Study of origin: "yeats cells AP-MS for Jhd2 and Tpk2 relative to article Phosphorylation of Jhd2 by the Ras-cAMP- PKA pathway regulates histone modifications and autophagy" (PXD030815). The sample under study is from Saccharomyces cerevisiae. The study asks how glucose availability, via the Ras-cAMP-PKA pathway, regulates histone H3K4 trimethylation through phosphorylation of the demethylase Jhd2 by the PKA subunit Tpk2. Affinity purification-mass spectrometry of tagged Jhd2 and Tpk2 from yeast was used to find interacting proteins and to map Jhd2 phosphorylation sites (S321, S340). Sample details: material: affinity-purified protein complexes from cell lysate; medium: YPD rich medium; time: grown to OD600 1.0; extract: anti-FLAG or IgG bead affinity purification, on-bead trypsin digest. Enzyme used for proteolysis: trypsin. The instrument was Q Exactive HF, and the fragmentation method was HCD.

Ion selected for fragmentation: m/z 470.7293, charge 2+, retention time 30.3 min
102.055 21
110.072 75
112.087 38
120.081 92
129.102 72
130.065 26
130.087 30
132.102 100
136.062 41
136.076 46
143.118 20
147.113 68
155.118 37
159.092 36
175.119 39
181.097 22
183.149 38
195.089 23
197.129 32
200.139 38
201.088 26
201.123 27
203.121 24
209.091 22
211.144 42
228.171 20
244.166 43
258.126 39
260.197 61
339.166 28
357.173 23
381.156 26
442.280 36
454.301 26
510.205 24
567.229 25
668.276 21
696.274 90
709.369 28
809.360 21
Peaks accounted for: 132.102 is y1, 696.274 is b6, 110.072 is imm(H), 159.092 is imm(W), 381.156 is b4, 567.229 is b5, 809.360 is b7, 668.276 is a6, 102.055 is imm(E)
Suggested sequence: GEGHWEIL, probability 95%
Monoisotopic mass: 939.4450 Da
Observed mass: 939.444 Da